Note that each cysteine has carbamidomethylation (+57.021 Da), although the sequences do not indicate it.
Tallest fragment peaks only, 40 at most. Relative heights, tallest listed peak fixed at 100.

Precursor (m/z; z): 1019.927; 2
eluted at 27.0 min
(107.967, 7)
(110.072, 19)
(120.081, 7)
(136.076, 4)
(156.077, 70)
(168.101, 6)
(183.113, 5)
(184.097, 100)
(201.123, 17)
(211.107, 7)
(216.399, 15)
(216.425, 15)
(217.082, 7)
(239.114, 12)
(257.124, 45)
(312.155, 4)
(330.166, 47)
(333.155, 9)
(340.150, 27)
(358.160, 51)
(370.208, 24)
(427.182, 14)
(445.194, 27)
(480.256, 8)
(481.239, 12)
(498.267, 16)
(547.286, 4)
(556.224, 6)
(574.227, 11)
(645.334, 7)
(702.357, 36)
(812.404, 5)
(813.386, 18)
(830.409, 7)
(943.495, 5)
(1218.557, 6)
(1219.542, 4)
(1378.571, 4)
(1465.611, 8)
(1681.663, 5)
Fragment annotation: 156.077 = y1 | 358.160 = b2 | 330.166 = a2 | 257.124 = y2 | 702.357 = y6 | 445.194 = b3 | 340.150 = b2-H2O | 370.208 = y3 | 110.072 = Imm-H | 813.386 = y7-NH3 | 201.123 = a1 | 498.267 = y4 | 427.182 = b3-H2O | 481.239 = y4-NH3 | 239.114 = y2-H2O | 574.227 = b4 | 333.155 = int QGF | 480.256 = y4-H2O | 1465.611 = y12 | 830.409 = y7 | 120.081 = Imm-F | 645.334 = y5 | 217.082 = int ES | 556.224 = b4-H2O | 1218.557 = y10 | 1681.663 = y14 | 943.495 = y8 | 812.404 = y7-H2O | 1378.571 = y11
Proposed sequence: K(succ)ESESCDCLQGFQLTH - 90%
Formula: C83H127N23O33S2 | Calculated mass: 2037.8408 Da | Bonds covered: 13 of 15 | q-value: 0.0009 | Order not shown by the fragments: K1-E2, D7-C8

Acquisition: organism=Mus musculus. Sample conditions: strain: C57BL/6; material: brain tissue; treatment: sham (saline injection); time: 3 days after surgery; extract: succinyllysine-enriched peptides. Protein digestion was performed with trypsin. How were the spectra acquired? On Q Exactive HF, using HCD.